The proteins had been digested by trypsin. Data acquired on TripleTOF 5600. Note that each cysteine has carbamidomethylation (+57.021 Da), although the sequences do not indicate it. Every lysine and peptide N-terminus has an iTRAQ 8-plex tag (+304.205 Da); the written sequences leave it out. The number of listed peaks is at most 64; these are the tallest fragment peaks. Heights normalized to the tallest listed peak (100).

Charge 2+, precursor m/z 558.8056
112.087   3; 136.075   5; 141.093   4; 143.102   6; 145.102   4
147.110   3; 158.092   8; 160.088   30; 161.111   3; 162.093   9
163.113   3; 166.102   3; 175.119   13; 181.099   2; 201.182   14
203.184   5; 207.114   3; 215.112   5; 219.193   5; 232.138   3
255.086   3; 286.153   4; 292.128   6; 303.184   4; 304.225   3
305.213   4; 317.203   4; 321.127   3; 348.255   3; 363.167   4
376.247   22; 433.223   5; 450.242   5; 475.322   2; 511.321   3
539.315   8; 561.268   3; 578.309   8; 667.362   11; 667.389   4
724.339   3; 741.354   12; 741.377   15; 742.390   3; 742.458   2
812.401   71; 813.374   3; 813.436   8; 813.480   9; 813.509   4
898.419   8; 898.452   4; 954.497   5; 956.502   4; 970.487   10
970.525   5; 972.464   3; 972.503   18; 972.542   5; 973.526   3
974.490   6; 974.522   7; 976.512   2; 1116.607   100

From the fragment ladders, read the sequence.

Precursor (2+) at m/z 558.8056: neutral mass 1115.597 Da.

Reading from the C-terminal end, the y series starts at water plus a proton (19.018):
y1 175.119: +156.101 = R
y2 232.138: +57.019 = G
y3 303.184: +71.046 = A
y4 450.242: +147.058 = F
y5 578.309: +128.067 = Q
y6 741.377: +163.068 = Y
Whole peptide (MH+) minus the last y ion: 375.23 = A with the terminal +304.21

b-ion ladder, read starting at the N-terminus, from a single proton (1.007):
b1 376.247: +375.240 = A with the terminal +304.21
b2 539.315: +163.068 = Y
b3 667.362: +128.047 = Q

Peptide: AYQFAGR | calculated mass: 1115.603 Da.

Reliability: 99%
Peak labels: 112.087 -> immonium R-NH3, 136.075 -> immonium Y, 158.092 -> y1-NH3, 175.119 -> y1, 215.112 -> y2-NH3, 232.138 -> y2, 286.153 -> y3-NH3, 303.184 -> y3, 305.213 -> cleaved tag, 348.255 -> a1, 376.247 -> b1, 433.223 -> y4-NH3, 450.242 -> y4, 511.321 -> a2, 539.315 -> b2, 561.268 -> y5-NH3, 578.309 -> y5, 667.362 -> b3, 724.339 -> y6-NH3, 741.377 -> y6, 1116.607 -> parent